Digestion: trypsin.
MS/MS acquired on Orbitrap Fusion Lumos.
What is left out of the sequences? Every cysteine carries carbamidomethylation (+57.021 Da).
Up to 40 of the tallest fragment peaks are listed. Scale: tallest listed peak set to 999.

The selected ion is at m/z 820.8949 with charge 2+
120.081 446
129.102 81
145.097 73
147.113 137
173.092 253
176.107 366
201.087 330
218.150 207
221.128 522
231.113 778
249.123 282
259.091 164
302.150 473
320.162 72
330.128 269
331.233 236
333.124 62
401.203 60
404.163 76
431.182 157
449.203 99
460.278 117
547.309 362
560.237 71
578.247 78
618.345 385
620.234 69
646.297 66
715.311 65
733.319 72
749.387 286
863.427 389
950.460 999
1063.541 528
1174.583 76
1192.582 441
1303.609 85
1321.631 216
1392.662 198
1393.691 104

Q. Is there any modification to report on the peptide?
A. No, none to report.

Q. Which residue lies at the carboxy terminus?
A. Lysine (K).

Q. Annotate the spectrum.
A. {"120.08": "F immonium", "129.10": "y1-H2O", "145.10": "int(TA-CO)", "147.11": "y1", "173.09": "int(TA)", "201.09": "int(AE)", "218.15": "y2", "221.13": "a2", "231.11": "b2-H2O", "249.12": "b2", "259.09": "int(EE)", "302.15": "b3-H2O", "320.16": "b3", "330.13": "int(AEE)", "331.23": "y3", "333.12": "int(SNM)", "401.20": "int(ASEL)", "449.20": "b4", "460.28": "y4", "547.31": "y5", "560.24": "b5-H2O", "578.25": "b5", "618.35": "y6", "749.39": "y7", "863.43": "y8", "950.46": "y9", "1063.54": "y10", "1174.58": "y11-H2O", "1192.58": "y11", "1303.61": "y12-H2O", "1321.63": "y12", "1392.66": "y13"}

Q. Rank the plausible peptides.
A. FTAEELSNMASELAK
Certainty: confident

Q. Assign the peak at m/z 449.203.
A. At m/z 449.203: b4, corresponding to the first 4 residues (FTAE), charge 1+.